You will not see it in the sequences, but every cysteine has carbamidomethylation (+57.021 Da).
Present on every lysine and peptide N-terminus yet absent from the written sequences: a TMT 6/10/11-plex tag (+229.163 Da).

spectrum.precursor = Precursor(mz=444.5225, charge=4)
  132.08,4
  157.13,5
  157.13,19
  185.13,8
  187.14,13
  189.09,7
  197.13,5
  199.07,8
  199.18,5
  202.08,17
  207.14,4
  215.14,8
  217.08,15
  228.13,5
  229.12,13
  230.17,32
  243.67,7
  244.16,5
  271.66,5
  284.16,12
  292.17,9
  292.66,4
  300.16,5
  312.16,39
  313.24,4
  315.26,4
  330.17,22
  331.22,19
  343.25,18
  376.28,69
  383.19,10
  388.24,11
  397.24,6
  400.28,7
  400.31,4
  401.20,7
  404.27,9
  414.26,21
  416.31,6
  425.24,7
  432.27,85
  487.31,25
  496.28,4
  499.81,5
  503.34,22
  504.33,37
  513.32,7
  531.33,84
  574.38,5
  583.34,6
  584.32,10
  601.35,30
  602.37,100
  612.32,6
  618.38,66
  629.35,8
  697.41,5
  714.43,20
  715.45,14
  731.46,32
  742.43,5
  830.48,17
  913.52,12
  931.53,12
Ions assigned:
376.28	y1
504.33	y2
618.38	y3
731.46	y4
331.22	b1
432.27	b2
531.33	b3
602.37	b4
715.45	b5
830.48	b6
931.53	b7
487.31	y2-NH3
244.16	y2-NH3²⁺
601.35	y3-NH3
714.43	y4-NH3
414.26	b2-H2O
513.32	b3-H2O
913.52	b7-H2O
404.27	a2
503.34	a3
574.38	a4
157.13	int AI-CO
185.13	int AI
187.14	int TI-CO
189.09	int DT-CO
197.13	int TI-H2O
199.07	int DT-H2O
215.14	int TI
217.08	int DT
228.13	int IN
229.12	int ID
300.16	int AID
312.16	int IDT-H2O
330.17	int IDT
401.20	int AIDT
230.17	cleaved tag
Putative peptide: TTVAIDTIINQK
Assignment confidence: 99%
PTMs: only the fixed ones
Formula: C73[13C]8H141N17[15N]2O24
Monoisotopic mass: 1774.0606 Da
Mass error: +0.2 ppm
Matched intensity: 82%
Neutral mass: 1774.061 Da

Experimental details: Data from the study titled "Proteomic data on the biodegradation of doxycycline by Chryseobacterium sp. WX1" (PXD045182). This sample is of Chryseobacterium sp. P567 origin. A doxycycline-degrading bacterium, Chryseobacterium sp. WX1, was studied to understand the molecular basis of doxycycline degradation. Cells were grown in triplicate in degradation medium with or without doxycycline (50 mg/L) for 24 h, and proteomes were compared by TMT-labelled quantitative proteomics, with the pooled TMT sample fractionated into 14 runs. Experimental condition: strain: WX1; material: cells; time: 24 h; medium: doxycycline degradation medium. Proteins were cut into peptides with trypsin. Setup: Orbitrap Exploris 480, HCD.